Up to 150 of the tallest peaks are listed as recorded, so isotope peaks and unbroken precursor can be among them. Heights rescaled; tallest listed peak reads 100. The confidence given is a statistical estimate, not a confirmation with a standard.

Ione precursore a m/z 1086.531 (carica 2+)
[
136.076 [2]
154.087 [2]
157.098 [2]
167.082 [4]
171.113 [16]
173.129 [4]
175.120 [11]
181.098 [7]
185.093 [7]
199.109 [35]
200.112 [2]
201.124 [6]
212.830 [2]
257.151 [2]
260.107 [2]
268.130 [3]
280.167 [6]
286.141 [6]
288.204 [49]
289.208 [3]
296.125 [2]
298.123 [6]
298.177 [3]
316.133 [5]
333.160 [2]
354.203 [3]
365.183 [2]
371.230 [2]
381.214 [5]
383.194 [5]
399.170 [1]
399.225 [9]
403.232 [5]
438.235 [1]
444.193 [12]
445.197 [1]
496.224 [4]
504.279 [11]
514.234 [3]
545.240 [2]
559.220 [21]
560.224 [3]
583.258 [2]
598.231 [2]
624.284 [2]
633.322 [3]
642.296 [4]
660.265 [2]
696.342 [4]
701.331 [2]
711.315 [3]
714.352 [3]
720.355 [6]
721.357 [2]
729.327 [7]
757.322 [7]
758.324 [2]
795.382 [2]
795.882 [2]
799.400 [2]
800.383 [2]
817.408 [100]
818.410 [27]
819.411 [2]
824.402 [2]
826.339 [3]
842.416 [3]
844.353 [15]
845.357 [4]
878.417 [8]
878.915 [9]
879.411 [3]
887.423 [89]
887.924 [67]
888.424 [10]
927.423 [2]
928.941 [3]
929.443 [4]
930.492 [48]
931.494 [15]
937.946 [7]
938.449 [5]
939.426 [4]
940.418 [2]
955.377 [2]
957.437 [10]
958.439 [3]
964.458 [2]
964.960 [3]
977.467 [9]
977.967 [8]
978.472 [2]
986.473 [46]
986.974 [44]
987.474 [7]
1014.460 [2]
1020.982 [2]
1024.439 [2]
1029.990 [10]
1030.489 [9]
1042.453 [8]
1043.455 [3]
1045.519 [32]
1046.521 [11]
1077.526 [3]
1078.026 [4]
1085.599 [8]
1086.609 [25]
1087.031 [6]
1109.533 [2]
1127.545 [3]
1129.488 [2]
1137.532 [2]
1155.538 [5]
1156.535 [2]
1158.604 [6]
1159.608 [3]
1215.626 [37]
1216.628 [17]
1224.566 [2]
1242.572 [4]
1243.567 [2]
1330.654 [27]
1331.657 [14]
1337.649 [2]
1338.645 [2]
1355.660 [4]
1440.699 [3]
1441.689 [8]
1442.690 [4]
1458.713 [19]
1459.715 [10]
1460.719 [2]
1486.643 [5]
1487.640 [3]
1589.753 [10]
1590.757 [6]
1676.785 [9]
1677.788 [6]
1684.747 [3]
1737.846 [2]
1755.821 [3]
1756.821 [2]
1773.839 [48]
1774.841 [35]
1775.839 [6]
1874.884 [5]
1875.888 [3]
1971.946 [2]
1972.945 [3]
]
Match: LSPTPSMQDGLDLPSETDLR
Estimated probability: 99%
PTMs: none; Molecular formula: C91H150N24O35S; Calculated monoisotopic mass: 2171.0416 Da; Matched intensity: 88%; Backbone bonds with an ion: 19 of 19; Protein: Cyclin-L1 (CCNL1, Q9UK58); Location: 64-83; Order taken from the database: none
Fragment assignments: 157.098 is internal SP-CO, 167.082 is internal SP-H2O, 171.113 is internal GL, 173.129 is a2, 175.120 is y1, 181.098 is internal PT-H2O, 185.093 is internal SP, 199.109 is internal PT, 200.112 is internal PT 13C, 201.124 is b2, 260.107 is internal MQ, 268.130 is internal SPT-H2O, 280.167 is b3-H2O, 286.141 is internal SPT, 288.204 is y2, 289.208 is y2 13C, 298.123 is internal PSM-H2O, 298.177 is b3, 316.133 is internal PSM, 371.230 is a4, 381.214 is b4-H2O, 383.194 is internal SPTP, 399.225 is b4, 403.232 is y3, 444.193 is internal PSMQ, 445.197 is internal PSMQ 13C, 504.279 is y4, 514.234 is internal PTPSM, 559.220 is internal PSMQD, 560.224 is internal PSMQD 13C, 633.322 is y5, 642.296 is internal PTPSMQ, 696.342 is b7-H2O, 714.352 is b7, 720.355 is y6, 721.357 is y6 13C, 795.382 is y14 2+, 795.882 is y14 2+ 13C, 799.400 is y7-H2O, 800.383 is y7-NH3, 817.408 is y7, 818.410 is y7 13C, 819.411 is y7 13C2, 824.402 is b8-H2O, 842.416 is b8, 878.417 is y16-H2O 2+, 878.915 is y16-H2O 2+ 13C, 879.411 is y16-H2O 2+ 13C2, 887.423 is y16 2+, 887.924 is y16 2+ 13C, 888.424 is y16 2+ 13C2, 928.941 is y17-H2O 2+, 929.443 is y17-NH3 2+, 930.492 is y8, 931.494 is y8 13C, 937.946 is y17 2+, 938.449 is y17 2+ 13C, 939.426 is b9-H2O, 940.418 is b9-NH3, 957.437 is b9, 958.439 is b9 13C, 977.467 is y18-H2O 2+, 977.967 is y18-H2O 2+ 13C, 978.472 is y18-H2O 2+ 13C2, 986.473 is y18 2+, 986.974 is y18 2+ 13C, 987.474 is y18 2+ 13C2, 1014.460 is b10, 1020.982 is y19-H2O 2+, 1029.990 is y19 2+, 1030.489 is y19 2+ 13C, 1045.519 is y9, 1046.521 is y9 13C, 1077.526 is precursor-H2O 2+, 1078.026 is precursor-H2O 2+ 13C, 1109.533 is b11-H2O, 1127.545 is b11, 1158.604 is y10, 1159.608 is y10 13C, 1215.626 is y11, 1216.628 is y11 13C, 1224.566 is b12-H2O, 1242.572 is b12, 1243.567 is b12 13C, 1330.654 is y12, 1331.657 is y12 13C, 1337.649 is b13-H2O, 1338.645 is b13-H2O 13C, 1355.660 is b13, 1440.699 is y13-H2O, 1441.689 is y13-NH3, 1442.690 is y13-NH3 13C, 1458.713 is y13, 1459.715 is y13 13C, 1460.719 is y13 13C2, 1589.753 is y14, 1590.757 is y14 13C, 1676.785 is y15, 1677.788 is y15 13C, 1755.821 is y16-H2O, 1756.821 is y16-H2O 13C, 1773.839 is y16, 1774.841 is y16 13C, 1775.839 is y16 13C2, 1874.884 is y17, 1875.888 is y17 13C, 1971.946 is y18, 1972.945 is y18 13C

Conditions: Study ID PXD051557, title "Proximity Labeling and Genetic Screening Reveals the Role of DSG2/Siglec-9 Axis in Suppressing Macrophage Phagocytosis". The sample originates from Homo sapiens. Recorded for this sample: strain: A375 melanoma cell line; material: cells; extract: streptavidin enrichment of biotinylated proteins. The peptides come from proteins digested with trypsin. Tandem mass spectra were obtained on Q Exactive by means of HCD fragmentation.